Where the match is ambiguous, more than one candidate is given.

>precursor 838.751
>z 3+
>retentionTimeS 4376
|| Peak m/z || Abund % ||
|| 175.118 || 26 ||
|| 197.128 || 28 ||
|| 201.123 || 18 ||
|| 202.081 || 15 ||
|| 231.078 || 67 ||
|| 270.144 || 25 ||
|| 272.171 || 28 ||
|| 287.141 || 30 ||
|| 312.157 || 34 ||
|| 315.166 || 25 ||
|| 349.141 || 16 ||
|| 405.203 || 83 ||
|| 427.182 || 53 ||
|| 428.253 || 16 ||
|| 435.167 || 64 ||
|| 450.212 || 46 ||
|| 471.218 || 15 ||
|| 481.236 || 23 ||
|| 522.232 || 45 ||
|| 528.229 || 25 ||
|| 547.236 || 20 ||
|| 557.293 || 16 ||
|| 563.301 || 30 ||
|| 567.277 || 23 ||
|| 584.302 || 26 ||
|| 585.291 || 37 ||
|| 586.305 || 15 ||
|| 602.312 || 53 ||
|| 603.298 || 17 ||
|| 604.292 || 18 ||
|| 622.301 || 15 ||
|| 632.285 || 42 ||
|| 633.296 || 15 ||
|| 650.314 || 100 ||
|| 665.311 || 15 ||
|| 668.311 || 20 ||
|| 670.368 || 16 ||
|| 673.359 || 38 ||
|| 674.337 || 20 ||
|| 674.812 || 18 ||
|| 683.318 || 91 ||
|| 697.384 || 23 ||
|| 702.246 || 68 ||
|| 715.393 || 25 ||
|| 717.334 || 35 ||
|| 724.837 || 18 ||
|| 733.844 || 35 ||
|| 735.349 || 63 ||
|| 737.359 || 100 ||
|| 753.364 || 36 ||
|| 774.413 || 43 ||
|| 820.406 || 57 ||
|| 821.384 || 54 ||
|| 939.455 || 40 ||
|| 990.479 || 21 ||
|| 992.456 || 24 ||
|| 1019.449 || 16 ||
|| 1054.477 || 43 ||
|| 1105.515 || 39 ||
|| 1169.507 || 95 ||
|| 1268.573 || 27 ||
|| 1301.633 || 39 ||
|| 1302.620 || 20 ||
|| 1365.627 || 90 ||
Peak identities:
y1 175.118
internal PV 197.128
internal SL 201.123
internal SN 202.081
b3-H2O 270.144
internal PVN[Deamidated] 312.157
internal LSN 315.166
internal PVN[Deamidated]N[Deamidated] 427.182
internal LSNL 428.253
y3 450.212
b5-H2O 471.218
internal PVN[Deamidated]N[Deamidated]T 528.229
y4 563.301
b6-H2O 584.302
b6-NH3 585.291
b6 602.312
y5-NH3 633.296
y6-CH4SO 673.359
y12²⁺ 683.318
b7-H2O 697.384
b7 715.393
y13-H2O²⁺ 724.837
y13²⁺ 733.844
y6 737.359
y7-CH4SO 774.413
y7-NH3 821.384
y8 939.455
y9-CH4SO 990.479
y9 1054.477
y10-CH4SO 1105.515
y10 1169.507
y11 1268.573
y12-CH4SO 1301.633
y12 1365.627
Best match: SSLSNLILGYTPVN[Deamidated]N[Deamidated]TTSSIM[Oxidation]QR (prob. 99%)
Mods: deamidation on N14, deamidation on N15 and oxidation on M21; Backbone bonds with an ion: 12 of 22; Protein match: Cholesterol transporter ABCA5 (Abca5, A0A9J7GGK0); Location: 72-94; Observed mass: 2513.231 Da

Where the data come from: Organism: Cricetulus griseus. Recorded for this sample: strain: CHO cells; material: cells; extract: cell surface capture N-glycopeptides (biotin hydrazide, streptavidin, PNGaseF release). The digestion used trypsin. Mass spectrometer used: Q Exactive HF-X.